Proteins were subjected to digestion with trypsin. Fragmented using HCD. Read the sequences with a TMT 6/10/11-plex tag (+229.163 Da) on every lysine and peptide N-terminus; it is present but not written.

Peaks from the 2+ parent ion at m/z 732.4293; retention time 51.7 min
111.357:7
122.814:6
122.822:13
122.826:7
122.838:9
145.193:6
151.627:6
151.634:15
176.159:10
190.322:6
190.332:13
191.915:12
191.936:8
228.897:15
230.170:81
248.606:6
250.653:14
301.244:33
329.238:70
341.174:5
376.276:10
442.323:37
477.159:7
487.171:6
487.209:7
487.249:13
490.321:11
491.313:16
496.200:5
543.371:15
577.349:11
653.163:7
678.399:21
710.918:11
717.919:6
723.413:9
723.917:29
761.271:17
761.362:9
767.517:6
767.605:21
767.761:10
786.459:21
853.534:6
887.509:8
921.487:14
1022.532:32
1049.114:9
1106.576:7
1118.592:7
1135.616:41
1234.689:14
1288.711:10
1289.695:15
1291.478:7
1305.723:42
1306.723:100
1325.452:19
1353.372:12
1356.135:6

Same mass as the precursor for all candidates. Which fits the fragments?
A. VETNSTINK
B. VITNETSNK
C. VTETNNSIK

Option B.

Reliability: secure
Ion assignments: 230.170: tag ion, 329.238: b1, 1135.616: y8, 442.323: b2, 301.244: a1, 1022.532: y7, 723.917: parent-NH3²⁺, 786.459: b5, 678.399: y4, 543.371: b3, 921.487: y6, 577.349: y3, 490.321: y2, 376.276: y1, 887.509: b6, 1118.592: y8-NH3